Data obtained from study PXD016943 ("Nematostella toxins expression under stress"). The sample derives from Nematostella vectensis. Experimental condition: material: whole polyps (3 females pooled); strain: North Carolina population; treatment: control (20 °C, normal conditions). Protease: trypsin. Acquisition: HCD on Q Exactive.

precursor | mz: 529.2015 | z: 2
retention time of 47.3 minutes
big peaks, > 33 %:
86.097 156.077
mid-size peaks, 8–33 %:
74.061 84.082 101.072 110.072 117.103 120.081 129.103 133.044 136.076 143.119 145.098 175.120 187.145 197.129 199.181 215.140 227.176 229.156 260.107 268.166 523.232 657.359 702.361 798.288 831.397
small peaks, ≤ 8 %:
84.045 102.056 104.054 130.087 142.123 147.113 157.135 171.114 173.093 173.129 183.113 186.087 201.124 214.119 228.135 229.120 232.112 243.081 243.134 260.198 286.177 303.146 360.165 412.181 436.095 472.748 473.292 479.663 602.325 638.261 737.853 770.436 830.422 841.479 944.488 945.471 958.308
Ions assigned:
110.07: imm(H)
120.08: imm(F)
133.04: imm(C(cam))
136.08: imm(Y)
156.08: y1
232.11: a2
260.11: b2
303.15: y2
360.17: y3
436.10: int. C[+57.0215]C[+57.0215]D
479.66: y7^2
523.23: y4
638.26: y5
798.29: y6
958.31: y7
Match: VC[+57.0215]C[+57.0215]DYGFH
Assignment confidence: secure
Chemical formula: C45H60N12O14S2; Explained intensity: 26%; Protein match: dihydropyrimidinase (NEMVEDRAFT_v1g161336, A7RPQ7); Protein positions: 125-132; Organism: Nematostella vectensis; Peptide ends: one end was not made by the enzyme